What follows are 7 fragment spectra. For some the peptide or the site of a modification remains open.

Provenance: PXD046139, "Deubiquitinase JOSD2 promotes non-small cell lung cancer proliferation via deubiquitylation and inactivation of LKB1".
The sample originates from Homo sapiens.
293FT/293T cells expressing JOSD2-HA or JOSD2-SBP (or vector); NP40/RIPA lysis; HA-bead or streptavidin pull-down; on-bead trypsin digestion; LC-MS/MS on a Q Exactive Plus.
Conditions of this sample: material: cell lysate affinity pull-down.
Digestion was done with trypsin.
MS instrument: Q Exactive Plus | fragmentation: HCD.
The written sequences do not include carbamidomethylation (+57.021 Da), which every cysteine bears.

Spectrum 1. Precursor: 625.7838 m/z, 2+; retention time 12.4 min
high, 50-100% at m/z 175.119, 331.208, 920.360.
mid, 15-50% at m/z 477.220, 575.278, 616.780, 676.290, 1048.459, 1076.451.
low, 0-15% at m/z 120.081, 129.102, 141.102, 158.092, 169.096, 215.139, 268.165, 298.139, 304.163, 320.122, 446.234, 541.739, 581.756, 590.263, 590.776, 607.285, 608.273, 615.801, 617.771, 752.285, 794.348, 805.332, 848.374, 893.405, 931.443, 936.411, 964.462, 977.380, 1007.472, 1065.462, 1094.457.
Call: APEALGDEDGVR with a sodium ion in place of a proton (+21.982 Da) (unlocalised), probability 90%
Peak annotations: 141.102 = a2, 158.092 = y1-NH3, 169.096 = b2, 175.119 = y1, 298.139 = b3, 331.208 = y3, 446.234 = y4, 477.220 = y9++, 541.739 = y10++, 575.278 = y5, 581.756 = y11-NH3++, 590.263 = y11++, 616.780 = parent-H2O++, 676.290 = b7, 752.285 = y7-NH3, 805.332 = b8, 920.360 = b9, 936.411 = y9-NH3, 977.380 = b10, 1048.459 = a11, 1076.451 = b11

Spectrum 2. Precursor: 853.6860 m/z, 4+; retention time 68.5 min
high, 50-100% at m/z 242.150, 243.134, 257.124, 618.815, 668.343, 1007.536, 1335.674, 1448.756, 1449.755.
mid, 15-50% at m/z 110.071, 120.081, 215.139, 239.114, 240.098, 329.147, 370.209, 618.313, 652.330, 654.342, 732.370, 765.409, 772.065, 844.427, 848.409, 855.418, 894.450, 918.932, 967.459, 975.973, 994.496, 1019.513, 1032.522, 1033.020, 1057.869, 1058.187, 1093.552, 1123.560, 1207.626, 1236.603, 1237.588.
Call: no reliable match

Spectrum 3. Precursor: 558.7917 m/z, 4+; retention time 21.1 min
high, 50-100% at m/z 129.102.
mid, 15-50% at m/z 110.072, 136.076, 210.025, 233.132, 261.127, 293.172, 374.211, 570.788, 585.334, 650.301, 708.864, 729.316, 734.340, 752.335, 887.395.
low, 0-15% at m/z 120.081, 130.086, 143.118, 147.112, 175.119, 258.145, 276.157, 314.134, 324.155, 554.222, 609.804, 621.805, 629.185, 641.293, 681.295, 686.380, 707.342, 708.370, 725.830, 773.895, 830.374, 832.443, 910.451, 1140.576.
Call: INHSNN[+0.9840]AIVKPPEMTPQAAAK, probability 35%; IN[+0.9840]HSNNAIVKPPEMTPQAAAK, probability 25%; INHSN[+0.9840]NAIVKPPEMTPQAAAK, probability 25%
Localization is not certain.
Peak annotations for the first candidate: 110.072 = H immonium, 129.102 = y1-H2O, 130.086 = y1-NH3, 147.112 = y1, 293.172 = y6++, 324.155 = PPE internal, 570.788 = y11++, 585.334 = y6, 681.295 = b6, 686.380 = y7, 708.370 = b13++, 752.335 = b7, 773.895 = b14++, 1140.576 = y11

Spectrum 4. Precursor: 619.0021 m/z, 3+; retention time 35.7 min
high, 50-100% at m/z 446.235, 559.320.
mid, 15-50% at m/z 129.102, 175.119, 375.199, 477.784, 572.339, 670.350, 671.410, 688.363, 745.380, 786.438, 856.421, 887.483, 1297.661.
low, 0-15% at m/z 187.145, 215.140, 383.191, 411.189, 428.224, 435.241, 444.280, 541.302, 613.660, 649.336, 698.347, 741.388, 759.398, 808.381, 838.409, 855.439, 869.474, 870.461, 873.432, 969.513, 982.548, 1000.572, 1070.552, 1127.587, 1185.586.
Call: unassigned

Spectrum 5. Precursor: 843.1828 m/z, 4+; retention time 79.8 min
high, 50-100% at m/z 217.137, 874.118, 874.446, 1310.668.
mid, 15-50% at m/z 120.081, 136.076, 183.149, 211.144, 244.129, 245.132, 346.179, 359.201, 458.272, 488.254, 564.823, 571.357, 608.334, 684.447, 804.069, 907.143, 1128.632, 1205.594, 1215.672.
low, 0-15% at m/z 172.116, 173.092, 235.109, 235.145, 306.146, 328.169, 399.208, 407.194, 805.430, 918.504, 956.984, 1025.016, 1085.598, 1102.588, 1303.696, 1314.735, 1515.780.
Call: MITAAYVPLPTYHNLFPDSMTATQLLVPSR with a sodium ion in place of a proton (+21.982 Da); the site is not settled, probability 40%
Peak annotations: 120.081 = F immonium, 136.076 = Y immonium, 173.092 = TA internal, 183.149 = PL-CO internal, 211.144 = PL internal, 217.137 = a2, 235.109 = AY internal, 244.129 = TAA internal, 245.132 = b2, 306.146 = AAY internal, 328.169 = b3-H2O, 346.179 = b3, 359.201 = y3, 399.208 = b4-H2O, 407.194 = TAAY internal, 458.272 = y4, 488.254 = b5, 571.357 = y5, 684.447 = y6, 804.069 = y21+++, 874.118 = y23+++, 874.446 = y23+++ 13C, 907.143 = y24+++, 956.984 = b17-NH3++, 1025.016 = y18++, 1205.594 = y21++, 1303.696 = y12, 1310.668 = y23++

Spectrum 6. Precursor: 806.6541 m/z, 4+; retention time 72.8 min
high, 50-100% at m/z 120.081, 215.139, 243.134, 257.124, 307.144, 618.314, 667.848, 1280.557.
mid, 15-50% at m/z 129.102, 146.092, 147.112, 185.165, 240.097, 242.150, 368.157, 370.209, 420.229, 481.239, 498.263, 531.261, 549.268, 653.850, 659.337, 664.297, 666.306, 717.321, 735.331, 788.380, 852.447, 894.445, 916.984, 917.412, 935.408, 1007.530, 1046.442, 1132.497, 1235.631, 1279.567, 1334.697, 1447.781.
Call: LELCAVHALNNVLQQQLFS[-18.0106]QEAADEICK, probability 85%
Mass error: +2.2 ppm | Cleavages seen: 16 of 27 | Stretches of unproven order: L1-E2, L3-A8, Q16-L17, S19-Q20, E21-A22
Peak annotations: 120.081 = F immonium, 129.102 = y1-H2O, 147.112 = y1, 215.139 = a2, 242.150 = LQ internal, 243.134 = b2, 257.124 = QQ internal, 307.144 = y2, 370.209 = LQQ internal, 420.229 = y3, 498.263 = LQQQ internal, 531.261 = y4-H2O, 549.268 = y4, 618.314 = b11++, 659.337 = b12-NH3++, 664.297 = y5, 667.848 = b12++, 717.321 = y6-H2O, 735.331 = y6, 852.447 = b15++, 894.445 = b8, 917.412 = y8-H2O, 935.408 = y8, 1007.530 = b9, 1046.442 = y9-NH3, 1132.497 = y10, 1235.631 = b11, 1279.567 = y11, 1334.697 = b12, 1447.781 = b13

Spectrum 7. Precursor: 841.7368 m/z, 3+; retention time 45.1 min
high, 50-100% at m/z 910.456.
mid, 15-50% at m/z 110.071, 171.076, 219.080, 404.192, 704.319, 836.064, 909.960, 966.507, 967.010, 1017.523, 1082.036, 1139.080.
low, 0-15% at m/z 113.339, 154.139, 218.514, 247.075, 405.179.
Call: DMN[+0.9840]ETLPGERPDTIHLEGLPCK, probability 25%
Peak annotations: 110.071 = H immonium, 219.080 = a2, 247.075 = b2, 404.192 = y3, 836.064 = parent-NH3+++, 909.960 = y16++, 910.456 = y16++ 13C, 966.507 = y17++, 967.010 = y17++ 13C, 1139.080 = y20++